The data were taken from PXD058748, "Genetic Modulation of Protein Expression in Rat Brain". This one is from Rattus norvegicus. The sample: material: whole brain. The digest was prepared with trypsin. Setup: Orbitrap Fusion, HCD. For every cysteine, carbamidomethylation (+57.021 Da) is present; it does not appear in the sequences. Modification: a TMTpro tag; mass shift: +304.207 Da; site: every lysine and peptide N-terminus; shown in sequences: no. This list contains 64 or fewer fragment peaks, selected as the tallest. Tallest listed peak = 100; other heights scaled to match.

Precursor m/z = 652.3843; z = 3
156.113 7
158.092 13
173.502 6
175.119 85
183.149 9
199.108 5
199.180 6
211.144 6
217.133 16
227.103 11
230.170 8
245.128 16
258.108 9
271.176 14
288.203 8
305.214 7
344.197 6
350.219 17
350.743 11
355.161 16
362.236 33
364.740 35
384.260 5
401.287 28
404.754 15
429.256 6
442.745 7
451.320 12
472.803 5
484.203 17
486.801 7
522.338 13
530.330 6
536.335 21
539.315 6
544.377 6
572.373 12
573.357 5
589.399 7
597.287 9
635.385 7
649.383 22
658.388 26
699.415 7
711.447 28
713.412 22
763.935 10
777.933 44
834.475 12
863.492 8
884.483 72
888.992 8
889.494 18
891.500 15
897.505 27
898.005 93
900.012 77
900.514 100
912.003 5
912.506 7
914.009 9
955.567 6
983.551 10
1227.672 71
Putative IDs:
- GPLRPFVPEQELLR	99%
PTMs: only the fixed ones
Monoisotopic mass: 1954.1325 Da
Error: -0.7 ppm
Intensity explained: 59%
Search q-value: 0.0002
Species: Rattus norvegicus
Measured neutral mass: 1954.131 Da
Residues whose order the peaks leave open: P2-L3, P5-F6, P8-E9
Ion assignments:
mz,ion
158.092,y(1)-NH3
175.119,y(1)
183.149,internal PL-CO
199.108,internal PE-CO
211.144,internal PL
217.133,internal PF-CO
227.103,internal PE
245.128,internal PF
258.108,internal EQ
271.176,y(2)-NH3
288.203,y(2)
305.214,whole tag
344.197,internal PFV
355.161,internal PEQ
362.236,b(1)
364.740,b(4)(2+)
384.260,y(3)-NH3
401.287,y(3)
404.754,b(5)-NH3(2+)
442.745,y(7)(2+)
484.203,internal PEQE
486.801,b(6)(2+)
530.330,y(4)
536.335,b(7)(2+)
544.377,a(3)
572.373,b(3)
597.287,internal PEQEL
649.383,b(9)(2+)
658.388,y(5)
711.447,b(4)-NH3
713.412,b(10)(2+)
777.933,b(11)(2+)
834.475,b(12)(2+)
884.483,y(7)
955.567,b(6)-NH3
983.551,y(8)
1227.672,y(10)